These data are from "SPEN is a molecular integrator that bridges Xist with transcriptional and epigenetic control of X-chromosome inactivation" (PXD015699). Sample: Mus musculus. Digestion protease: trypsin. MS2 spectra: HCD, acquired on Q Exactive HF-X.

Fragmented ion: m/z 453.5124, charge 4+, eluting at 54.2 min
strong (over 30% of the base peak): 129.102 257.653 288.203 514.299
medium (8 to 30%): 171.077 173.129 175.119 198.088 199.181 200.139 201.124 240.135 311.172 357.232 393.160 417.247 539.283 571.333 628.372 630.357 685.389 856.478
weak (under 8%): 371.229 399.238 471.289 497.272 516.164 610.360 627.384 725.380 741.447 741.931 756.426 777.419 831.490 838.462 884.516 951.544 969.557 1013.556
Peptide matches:
* QSIIDLKEKEIPELR, probability 0.99
Mods: none
Theoretical neutral mass: 1810.0200 Da
Share of listed intensity explained: 70%
Backbone bonds with an ion: 11 of 14
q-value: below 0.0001
Taxon: Mus musculus
Order not fixed by the main ion series: Q1-I3, D5-L6
Labelled peaks:
175.119: y1 +R
288.203: y2 +L
417.247: y3 +E
514.299: y4 +P
257.653: y4++
627.384: y5 +I
756.426: y6 +E
884.516: y7 +K
1013.556: y8 +E
571.333: y9++ +K
685.389: y11++ +DL
741.931: y12++ +I
399.238: y3-H2O
497.272: y4-NH3
610.360: y5-NH3
198.088: b2-H2O
311.172: b3-H2O
539.283: b5-H2O
173.129: SI-CO internal
201.124: SI internal
371.229: LKE internal